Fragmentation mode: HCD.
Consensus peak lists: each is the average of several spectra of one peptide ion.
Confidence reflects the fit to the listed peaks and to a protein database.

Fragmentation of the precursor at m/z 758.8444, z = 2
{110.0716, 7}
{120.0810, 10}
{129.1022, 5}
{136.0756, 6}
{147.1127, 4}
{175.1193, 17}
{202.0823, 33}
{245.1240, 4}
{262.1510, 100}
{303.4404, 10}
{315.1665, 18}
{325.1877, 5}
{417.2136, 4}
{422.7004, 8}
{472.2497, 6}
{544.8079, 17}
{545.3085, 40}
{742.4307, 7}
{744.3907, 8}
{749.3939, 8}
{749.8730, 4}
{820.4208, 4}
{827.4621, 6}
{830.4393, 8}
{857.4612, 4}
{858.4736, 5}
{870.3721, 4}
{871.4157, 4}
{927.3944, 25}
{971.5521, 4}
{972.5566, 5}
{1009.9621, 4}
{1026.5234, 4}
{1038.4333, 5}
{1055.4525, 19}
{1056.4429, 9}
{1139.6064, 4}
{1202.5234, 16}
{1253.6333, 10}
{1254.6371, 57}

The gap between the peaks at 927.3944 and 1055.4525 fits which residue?
The peaks are 128.0581 apart, matching glutamine (Q) with residue mass 128.0586.

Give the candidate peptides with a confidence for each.
1) SNLFQGSW(+31.99)NFER (0.99)

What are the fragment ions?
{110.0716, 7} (?)
{120.0810, 10} (imm F)
{129.1022, 5} (?)
{136.0756, 6} (?)
{147.1127, 4} (?)
{175.1193, 17} (y1)
{202.0823, 33} (b2)
{245.1240, 4} (?)
{262.1510, 100} (?)
{303.4404, 10} (?)
{315.1665, 18} (b3)
{325.1877, 5} (?)
{417.2136, 4} (?)
{422.7004, 8} (?)
{472.2497, 6} (?)
{544.8079, 17} (?)
{545.3085, 40} (?)
{742.4307, 7} (?)
{744.3907, 8} (?)
{749.3939, 8} (?)
{749.8730, 4} (?)
{820.4208, 4} (?)
{827.4621, 6} (?)
{830.4393, 8} (?)
{857.4612, 4} (?)
{858.4736, 5} (?)
{870.3721, 4} (y6)
{871.4157, 4} (?)
{927.3944, 25} (y7)
{971.5521, 4} (?)
{972.5566, 5} (?)
{1009.9621, 4} (?)
{1026.5234, 4} (?)
{1038.4333, 5} (y8-NH3)
{1055.4525, 19} (y8)
{1056.4429, 9} (y8 M+1)
{1139.6064, 4} (?)
{1202.5234, 16} (y9)
{1253.6333, 10} (?)
{1254.6371, 57} (?)